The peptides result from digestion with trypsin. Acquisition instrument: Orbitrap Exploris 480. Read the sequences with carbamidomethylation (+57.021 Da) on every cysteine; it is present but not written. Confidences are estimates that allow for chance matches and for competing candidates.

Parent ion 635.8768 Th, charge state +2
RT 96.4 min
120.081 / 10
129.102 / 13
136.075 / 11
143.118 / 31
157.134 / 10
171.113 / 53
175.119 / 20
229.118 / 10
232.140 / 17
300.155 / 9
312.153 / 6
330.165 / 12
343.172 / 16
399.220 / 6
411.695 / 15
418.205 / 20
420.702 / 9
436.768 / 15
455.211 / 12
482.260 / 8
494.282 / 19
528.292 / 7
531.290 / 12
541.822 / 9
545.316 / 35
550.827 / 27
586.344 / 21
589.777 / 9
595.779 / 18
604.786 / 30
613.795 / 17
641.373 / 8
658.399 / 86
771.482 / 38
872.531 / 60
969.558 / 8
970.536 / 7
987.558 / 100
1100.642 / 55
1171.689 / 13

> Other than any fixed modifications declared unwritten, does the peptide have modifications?
No modifications to list.

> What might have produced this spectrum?
VALDTILNQKR (99%)

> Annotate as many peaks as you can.
143.118 [a2], 171.113 [b2], 175.119 [y1], 229.118 [int(LD)], 300.155 [int(ALD)], 312.153 [int(LDT-H2O)], 330.165 [int(LDT)], 399.220 [b4], 436.768 [y7++], 482.260 [b5-H2O], 494.282 [y8++], 528.292 [y4-NH3], 541.822 [y9-H2O++], 545.316 [y4], 550.827 [y9++], 586.344 [y10++], 641.373 [y5-NH3], 658.399 [y5], 771.482 [y6], 872.531 [y7], 970.536 [y8-NH3], 987.558 [y8], 1100.642 [y9], 1171.689 [y10]

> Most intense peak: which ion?
Assignment for m/z 987.558: y8, i.e. the last 8 residues (DTILNQKR), charge 1+.

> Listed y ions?
y1, y4, y5, y6, y7, y8, y9 and y10.

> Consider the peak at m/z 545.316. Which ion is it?
At m/z 545.316 the ion is y4, which denotes the last 4 residues (NQKR), charge 1+.

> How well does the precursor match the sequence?
Error -1.1 ppm vs. calculated m/z 635.8775.